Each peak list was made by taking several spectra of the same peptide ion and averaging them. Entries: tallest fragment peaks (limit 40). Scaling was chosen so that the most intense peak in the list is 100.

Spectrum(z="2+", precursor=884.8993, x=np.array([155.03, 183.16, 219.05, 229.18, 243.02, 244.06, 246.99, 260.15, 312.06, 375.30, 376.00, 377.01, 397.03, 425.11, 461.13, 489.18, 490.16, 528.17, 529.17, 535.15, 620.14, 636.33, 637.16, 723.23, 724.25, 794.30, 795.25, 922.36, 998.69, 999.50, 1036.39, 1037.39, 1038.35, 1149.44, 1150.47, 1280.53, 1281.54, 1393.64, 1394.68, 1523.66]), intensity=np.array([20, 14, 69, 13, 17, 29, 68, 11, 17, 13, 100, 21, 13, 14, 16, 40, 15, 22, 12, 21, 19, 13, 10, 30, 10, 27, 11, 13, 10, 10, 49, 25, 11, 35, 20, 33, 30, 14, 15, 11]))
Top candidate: MDEIMINQASTC(+57.02)DLK - 99%
Modifications: carbamidomethylation on C12 | Calculated mass: 1767.7841 Da | Matched intensity: 77% | Stretches of unproven order: M1-D2, L14-K15
Peak labels:
260.15: y2
375.30: y3
535.15: y4
636.33: y5
723.23: y6
794.30: y7
922.36: y8
1036.39: y9
1149.44: y10
1280.53: y11
1393.64: y12
246.99: b2
376.00: b3
489.18: b4
620.14: b5
243.02: y2-NH3
219.05: a2
461.13: a4
377.01: b3 iso1
490.16: b4 iso1
724.25: y6 iso1
795.25: y7 iso1
1037.39: y9 iso1
1150.47: y10 iso1
1281.54: y11 iso1

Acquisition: The sample derives from Zea mays. Fragmentation | HCD. Low-resolution MS/MS; allow 0.5 m/z on fragment masses.